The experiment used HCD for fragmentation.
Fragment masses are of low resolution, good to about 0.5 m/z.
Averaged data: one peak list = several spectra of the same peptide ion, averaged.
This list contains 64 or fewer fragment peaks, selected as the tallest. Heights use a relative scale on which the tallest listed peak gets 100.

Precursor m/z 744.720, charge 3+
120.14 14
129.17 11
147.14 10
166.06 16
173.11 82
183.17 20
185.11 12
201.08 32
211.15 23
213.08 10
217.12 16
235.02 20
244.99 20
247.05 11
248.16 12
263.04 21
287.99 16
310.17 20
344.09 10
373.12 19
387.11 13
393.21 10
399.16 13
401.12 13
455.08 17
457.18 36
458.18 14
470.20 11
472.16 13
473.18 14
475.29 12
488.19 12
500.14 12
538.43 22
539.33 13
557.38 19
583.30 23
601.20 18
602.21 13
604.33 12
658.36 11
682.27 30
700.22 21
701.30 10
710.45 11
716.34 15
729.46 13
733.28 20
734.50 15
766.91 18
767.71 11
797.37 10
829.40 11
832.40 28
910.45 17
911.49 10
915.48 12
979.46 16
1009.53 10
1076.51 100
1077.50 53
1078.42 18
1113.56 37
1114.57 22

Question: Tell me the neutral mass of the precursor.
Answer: Take the m/z, subtract 1.00728, multiply what remains by 3, and you get 2231.138 Da.

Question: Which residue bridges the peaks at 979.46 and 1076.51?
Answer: That is a gap of 97.05, so it matches proline (P) (residue mass 97.05).

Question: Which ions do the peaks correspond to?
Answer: {"y1": 147.14, "y2": 248.16, "y4": 475.29, "y5": 604.33, "y6": 733.28, "y7": 832.40, "y8": 979.46, "y9": 1076.51, "y13²⁺": 766.91, "b2": 201.08, "b4": 373.12, "b5": 488.19, "b6": 601.20, "b7": 700.22, "b8": 797.37, "b9": 910.45, "b10": 1009.53, "y4-H2O": 457.18, "y6-NH3": 716.34, "b7-H2O": 682.27, "a2": 173.11, "imm(F)": 120.14, "b7 iso1": 701.30, "b9 iso1": 911.49, "y9 iso1": 1077.50}

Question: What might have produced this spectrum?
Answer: TVGDDIVPLVM(ox)PFVEENITK
Certainty: 99%

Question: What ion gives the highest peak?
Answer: m/z: 1076.51 | Ion: y9 | Description: the last 9 residues (PFVEENITK), charge 1+

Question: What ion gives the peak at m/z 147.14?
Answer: You are looking at y1 at m/z 147.14, which corresponds to the last residue (K), charge 1+.

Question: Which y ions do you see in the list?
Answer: y1, y2, y4, y5, y6, y7, y8, y9 and y13.